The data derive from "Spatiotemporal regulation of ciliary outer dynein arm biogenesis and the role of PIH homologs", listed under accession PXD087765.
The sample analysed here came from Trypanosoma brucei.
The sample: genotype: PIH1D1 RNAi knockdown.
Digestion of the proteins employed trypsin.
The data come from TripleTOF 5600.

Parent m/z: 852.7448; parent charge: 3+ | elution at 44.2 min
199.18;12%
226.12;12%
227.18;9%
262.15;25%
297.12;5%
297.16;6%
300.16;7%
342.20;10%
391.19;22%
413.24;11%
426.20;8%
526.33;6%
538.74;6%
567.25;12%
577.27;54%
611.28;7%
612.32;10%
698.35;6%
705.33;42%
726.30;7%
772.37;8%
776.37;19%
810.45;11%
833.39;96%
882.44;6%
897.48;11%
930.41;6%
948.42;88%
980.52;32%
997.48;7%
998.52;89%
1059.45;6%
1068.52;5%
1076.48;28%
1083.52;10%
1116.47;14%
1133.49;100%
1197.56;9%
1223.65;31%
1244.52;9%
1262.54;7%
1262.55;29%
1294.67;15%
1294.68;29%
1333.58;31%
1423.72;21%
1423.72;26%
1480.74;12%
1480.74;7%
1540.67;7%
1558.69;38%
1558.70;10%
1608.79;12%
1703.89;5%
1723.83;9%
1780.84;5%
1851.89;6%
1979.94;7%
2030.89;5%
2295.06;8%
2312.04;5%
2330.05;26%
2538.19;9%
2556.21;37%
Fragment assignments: y2 (262.15); y3 (391.19); y4 (577.27); y5 (705.33); y6 (776.37); y7 (833.39); y8 (948.42); y9 (1076.48); y9^2 (538.74); y10 (1133.49); y10^2 (567.25); y11 (1262.54); y12 (1333.58); y14 (1558.69); y18 (2030.89); y21 (2330.05); b2 (227.18); b3 (342.20); b4 (413.24); b5 (526.33); b7 (810.45); b8 (897.48); b9 (998.52); b11 (1223.65); b11^2 (612.32); b12 (1294.68); b13 (1423.72); b14 (1480.74); b15 (1608.79); b16 (1723.83); b17 (1780.84); b18 (1851.89); b19 (1979.94); b20^2 (1083.52); b21 (2295.06); y8-18 (930.41); y9-17 (1059.45); y10-17 (1116.47); y11-18 (1244.52); y14-18 (1540.67); y21-18 (2312.04); b9-18 (980.52); a2 (199.18); prec (2556.21); int. PQ (226.12); int. PQA (297.16); int. LDA (300.16); int. PQAE (426.20); int. PQAEGQ (611.28)
Rank 1: LLDALFHSTPQAEGQDGAQWESR
Estimated confidence: high, 99%
Mods: none
Formula: C111H166N32O38
Calculated mass: 2555.2041 Da
Mass error: +3.3 ppm
Share of listed intensity explained: 87%
Backbone bonds with an ion: 18 of 22
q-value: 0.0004
Source protein: RNA-binding protein ZC3H20 (ZC3H20, Q57XK8)
Species: Trypanosoma brucei
Neutral mass: 2555.213 Da
Order not fixed by the main ion series: F6-H7, P10-Q11, S22-R23